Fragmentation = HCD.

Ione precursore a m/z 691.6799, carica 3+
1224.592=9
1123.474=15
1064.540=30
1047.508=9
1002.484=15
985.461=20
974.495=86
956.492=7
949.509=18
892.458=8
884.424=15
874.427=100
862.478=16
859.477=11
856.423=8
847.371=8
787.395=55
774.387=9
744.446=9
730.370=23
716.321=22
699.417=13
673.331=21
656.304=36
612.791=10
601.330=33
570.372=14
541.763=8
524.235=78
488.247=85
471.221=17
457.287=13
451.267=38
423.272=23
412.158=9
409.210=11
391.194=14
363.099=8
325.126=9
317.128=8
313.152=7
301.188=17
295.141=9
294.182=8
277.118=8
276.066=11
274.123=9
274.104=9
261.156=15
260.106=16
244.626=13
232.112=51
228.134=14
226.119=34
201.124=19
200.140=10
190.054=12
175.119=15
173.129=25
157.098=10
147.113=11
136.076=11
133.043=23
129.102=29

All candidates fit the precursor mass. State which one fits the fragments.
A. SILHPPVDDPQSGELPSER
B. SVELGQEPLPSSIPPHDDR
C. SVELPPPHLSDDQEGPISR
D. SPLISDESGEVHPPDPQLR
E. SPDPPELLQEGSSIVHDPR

Candidate A, SILHPPVDDPQSGELPSER. Count of matched b and y ions: 13 for A, 4 for B, 2 for C, 1 for D and 3 for E.

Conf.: 0.99
Ion assignments: a2 at 173.129, y1 at 175.119, b2 at 201.124, internal-PQ at 226.119, y4(2+) at 244.626, internal-SGE at 274.104, internal-PPV at 294.182, internal-PQS-H2O at 295.141, internal-PQS at 313.152, y3 at 391.194, internal-PPVD at 409.210, a4 at 423.272, b4 at 451.267, y4-NH3 at 471.221, y4 at 488.247, internal-PPVDD at 524.235, y10-NH3(2+) at 541.763, y5 at 601.330, y6 at 730.370, b7 at 744.446, y7 at 787.395, y8-H2O at 856.423, y8 at 874.427, b9-H2O at 956.492, b9 at 974.495, y9-NH3 at 985.461, y9 at 1002.484